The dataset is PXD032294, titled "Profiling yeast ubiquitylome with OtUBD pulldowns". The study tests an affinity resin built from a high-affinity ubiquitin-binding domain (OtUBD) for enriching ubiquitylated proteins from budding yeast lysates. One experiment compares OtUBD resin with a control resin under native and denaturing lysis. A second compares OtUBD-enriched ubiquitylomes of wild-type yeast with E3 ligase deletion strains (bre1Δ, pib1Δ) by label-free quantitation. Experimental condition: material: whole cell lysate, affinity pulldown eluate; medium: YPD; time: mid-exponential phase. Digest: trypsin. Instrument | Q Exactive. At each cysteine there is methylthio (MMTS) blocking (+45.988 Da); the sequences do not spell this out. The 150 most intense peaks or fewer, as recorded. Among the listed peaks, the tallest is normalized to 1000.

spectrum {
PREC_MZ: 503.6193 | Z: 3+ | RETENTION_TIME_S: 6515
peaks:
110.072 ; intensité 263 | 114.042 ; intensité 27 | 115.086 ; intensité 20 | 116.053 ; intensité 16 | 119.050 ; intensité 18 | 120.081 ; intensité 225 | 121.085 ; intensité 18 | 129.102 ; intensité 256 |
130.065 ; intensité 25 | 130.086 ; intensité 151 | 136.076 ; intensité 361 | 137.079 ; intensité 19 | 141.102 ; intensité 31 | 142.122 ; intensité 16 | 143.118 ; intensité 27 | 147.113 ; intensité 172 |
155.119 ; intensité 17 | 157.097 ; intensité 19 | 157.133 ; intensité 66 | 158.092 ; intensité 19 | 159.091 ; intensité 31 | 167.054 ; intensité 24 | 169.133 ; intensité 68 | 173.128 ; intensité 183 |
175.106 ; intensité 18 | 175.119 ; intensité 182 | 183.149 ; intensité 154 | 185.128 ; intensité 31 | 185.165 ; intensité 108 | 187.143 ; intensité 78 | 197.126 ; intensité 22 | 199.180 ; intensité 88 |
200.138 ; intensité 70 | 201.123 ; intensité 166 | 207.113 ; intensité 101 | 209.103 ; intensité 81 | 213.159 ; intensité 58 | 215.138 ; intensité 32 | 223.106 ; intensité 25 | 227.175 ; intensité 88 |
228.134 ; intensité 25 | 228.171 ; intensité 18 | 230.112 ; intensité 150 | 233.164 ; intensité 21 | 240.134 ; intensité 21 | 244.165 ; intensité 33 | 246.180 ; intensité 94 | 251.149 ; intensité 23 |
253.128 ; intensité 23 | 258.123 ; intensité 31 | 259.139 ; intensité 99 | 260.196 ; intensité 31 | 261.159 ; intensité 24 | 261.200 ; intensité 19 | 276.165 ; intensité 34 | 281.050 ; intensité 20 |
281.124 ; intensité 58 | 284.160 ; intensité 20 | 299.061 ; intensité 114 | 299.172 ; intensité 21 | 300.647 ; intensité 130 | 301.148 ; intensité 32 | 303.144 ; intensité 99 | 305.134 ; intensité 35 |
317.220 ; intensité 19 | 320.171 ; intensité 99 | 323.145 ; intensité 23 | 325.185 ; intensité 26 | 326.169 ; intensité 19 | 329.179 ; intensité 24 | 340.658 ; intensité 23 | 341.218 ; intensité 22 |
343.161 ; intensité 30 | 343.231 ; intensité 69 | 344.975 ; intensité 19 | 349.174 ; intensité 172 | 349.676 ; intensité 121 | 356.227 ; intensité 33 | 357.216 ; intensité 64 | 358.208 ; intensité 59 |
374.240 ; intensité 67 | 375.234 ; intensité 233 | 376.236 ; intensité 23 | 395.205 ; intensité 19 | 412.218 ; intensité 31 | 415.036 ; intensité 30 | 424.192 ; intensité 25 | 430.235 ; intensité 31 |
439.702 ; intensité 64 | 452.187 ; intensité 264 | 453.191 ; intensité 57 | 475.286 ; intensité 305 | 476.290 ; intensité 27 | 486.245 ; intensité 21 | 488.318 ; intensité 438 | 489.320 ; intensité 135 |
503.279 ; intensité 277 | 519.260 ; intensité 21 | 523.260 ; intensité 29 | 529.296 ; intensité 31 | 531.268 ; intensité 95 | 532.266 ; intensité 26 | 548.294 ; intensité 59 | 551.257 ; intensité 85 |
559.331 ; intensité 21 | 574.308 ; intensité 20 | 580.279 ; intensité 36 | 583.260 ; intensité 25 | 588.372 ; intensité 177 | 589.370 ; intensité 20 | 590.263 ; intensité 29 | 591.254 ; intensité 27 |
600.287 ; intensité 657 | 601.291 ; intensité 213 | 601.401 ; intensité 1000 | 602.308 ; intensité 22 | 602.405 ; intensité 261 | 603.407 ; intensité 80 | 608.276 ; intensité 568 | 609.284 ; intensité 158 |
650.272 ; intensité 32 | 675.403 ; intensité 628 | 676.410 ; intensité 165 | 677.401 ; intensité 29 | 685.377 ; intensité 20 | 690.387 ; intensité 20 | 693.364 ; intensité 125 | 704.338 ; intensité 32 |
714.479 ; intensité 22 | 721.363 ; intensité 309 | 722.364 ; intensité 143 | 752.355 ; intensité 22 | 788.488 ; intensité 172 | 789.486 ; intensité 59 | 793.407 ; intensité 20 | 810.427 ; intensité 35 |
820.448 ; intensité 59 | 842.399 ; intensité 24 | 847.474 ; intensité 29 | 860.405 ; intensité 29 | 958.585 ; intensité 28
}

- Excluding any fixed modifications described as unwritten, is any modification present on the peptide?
  None.

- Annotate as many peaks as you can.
  110.072 H immonium; 129.102 y1-H2O; 130.086 y1-NH3; 147.113 y1; 209.103 b2; 228.171 y2-H2O; 246.180 y2; 305.134 b3-H2O; 323.145 b3; 329.179 internal-TQV; 343.161 internal-NEV; 356.227 y3-H2O; 357.216 y3-NH3; 374.240 y3; 424.192 a4; 452.187 b4; 453.191 b4 iso1; 475.286 y4; 476.290 y4 iso1; 523.260 a5; 551.257 b5; 580.279 a6; 588.372 y5; 589.370 y5 iso1; 590.263 b6-H2O; 591.254 b6-NH3; 608.276 b6; 609.284 b6 iso1; 675.403 y6; 676.410 y6 iso1; 693.364 a7; 704.338 b7-NH3; 721.363 b7; 722.364 b7 iso1; 788.488 y7; 789.486 y7 iso1; 958.585 y9

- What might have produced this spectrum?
  HANEVGLLSITQVK
Assignment confidence: 99%
Alternative assignments: nothing close

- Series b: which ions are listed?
  b2, b3, b4, b5, b6 and b7.